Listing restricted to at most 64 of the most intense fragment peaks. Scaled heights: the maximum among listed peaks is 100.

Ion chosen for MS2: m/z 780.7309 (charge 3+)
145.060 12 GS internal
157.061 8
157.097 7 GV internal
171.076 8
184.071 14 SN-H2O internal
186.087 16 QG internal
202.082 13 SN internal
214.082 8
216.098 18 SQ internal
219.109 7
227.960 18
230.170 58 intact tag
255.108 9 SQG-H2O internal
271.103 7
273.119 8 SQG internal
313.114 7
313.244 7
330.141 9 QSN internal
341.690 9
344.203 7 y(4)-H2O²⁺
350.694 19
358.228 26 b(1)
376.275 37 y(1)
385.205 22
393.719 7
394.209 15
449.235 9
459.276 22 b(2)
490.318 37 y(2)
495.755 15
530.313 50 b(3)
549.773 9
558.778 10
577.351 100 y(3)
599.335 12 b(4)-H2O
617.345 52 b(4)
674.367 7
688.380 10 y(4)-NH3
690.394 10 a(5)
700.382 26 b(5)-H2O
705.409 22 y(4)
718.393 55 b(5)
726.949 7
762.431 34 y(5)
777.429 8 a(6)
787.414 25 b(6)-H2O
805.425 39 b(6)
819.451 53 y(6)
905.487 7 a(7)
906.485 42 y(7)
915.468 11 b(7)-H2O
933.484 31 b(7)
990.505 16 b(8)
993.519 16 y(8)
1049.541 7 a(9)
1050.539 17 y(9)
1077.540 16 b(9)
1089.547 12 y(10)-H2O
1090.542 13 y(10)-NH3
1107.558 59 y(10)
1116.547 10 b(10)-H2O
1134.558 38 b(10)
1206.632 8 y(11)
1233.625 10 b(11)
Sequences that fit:
- (+229.16)-QTASTSQGSGVGGSSGGQSNK(+229.16) (0.99)
Calculated monoisotopic mass: 2339.1719 Da | Precursor mass error: -0.4 ppm | Share of listed intensity explained: 85% | Backbone bonds with an ion: 20 of 20 | Organism: Drosophila melanogaster | Precursor neutral mass: 2339.171 Da | Order not fixed by the main ion series: none

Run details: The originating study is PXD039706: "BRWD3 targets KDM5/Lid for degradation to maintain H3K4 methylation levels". The sample derives from Drosophila melanogaster. Recorded for this sample: material: embryos; time: 18-24 h after egg laying; extract: anti-HA immunoprecipitation; mixed conditions: BRWD3-HA IP and Oregon-R control IP, 3 replicates each. Proteolytic enzyme: trypsin. The mass spectrometer used was Orbitrap Fusion, with HCD as the fragmentation method.